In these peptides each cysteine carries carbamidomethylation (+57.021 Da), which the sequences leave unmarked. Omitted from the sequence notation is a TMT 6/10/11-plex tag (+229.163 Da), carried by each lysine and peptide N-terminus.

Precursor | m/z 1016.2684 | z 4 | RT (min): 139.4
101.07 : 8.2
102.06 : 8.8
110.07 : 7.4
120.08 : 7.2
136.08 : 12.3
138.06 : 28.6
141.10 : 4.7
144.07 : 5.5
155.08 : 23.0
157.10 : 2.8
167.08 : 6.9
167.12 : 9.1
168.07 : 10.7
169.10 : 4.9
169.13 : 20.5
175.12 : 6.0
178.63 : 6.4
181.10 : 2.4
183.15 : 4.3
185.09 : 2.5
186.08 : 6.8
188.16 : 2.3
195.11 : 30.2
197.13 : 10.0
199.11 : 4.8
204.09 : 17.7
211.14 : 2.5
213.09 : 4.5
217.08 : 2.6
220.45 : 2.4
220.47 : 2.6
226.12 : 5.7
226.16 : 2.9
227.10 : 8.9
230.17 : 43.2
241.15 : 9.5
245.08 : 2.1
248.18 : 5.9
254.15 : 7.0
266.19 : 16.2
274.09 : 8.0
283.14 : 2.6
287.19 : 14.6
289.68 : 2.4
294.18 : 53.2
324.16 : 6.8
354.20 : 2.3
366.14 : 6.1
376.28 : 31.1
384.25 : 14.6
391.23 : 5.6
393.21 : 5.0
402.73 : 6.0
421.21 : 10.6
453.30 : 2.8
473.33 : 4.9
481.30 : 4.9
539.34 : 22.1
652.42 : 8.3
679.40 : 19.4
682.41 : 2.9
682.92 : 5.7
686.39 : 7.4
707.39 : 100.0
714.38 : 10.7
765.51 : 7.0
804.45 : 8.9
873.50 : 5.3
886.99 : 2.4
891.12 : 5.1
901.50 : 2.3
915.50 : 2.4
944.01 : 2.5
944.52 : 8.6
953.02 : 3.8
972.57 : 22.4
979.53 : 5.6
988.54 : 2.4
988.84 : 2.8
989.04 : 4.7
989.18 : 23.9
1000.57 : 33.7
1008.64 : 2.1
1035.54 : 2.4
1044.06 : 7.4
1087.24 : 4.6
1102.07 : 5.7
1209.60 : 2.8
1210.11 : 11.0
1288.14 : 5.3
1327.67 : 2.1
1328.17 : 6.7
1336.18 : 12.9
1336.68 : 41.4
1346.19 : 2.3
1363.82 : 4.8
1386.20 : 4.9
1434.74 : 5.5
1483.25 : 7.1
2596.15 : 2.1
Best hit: GPPPEPPVPPVPGVSEDEAGGPGS(ph)ADRAEIELLYK [almost certain, 98%]
Mass error: +0.1 ppm | Explained intensity: 49% | Bond coverage: 12 of 34 | Order not fixed by the main ion series: P4-E5, P9-D26, R27-E31
Peak identities:
immonium E	102.06
immonium Y	136.08
whole tag	230.17
internal VPG	254.15
internal AGGP	283.14
b1+	287.19
internal PPV	294.18
internal PPE	324.16
y1+	376.28
b2+	384.25
internal PPVP	391.23
internal PPPE	421.21
a3+	453.30
b3+	481.30
y2+	539.34
y3+	652.42
a5+	679.40
y9++	682.41
b5+	707.39
y4+	765.51
b6+	804.45
a7+	873.50
y14-H3PO4++	886.99
b7+	901.50
y15-H3PO4++	915.50
y16-H3PO4++	944.01
a8+	972.57
y17-H3PO4++	979.53
b8+	1000.57
y18-H3PO4++	1044.06
y21-H3PO4++	1209.60
y24-H3PO4++	1336.18
y9+	1363.82

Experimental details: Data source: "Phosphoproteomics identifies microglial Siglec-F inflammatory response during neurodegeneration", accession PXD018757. The sample was sourced from Mus musculus. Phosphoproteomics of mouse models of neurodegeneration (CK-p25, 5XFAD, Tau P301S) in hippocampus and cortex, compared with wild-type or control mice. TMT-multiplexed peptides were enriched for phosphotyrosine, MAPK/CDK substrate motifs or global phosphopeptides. The proteins had been digested by trypsin. The technique used to fragment the peptides was HCD.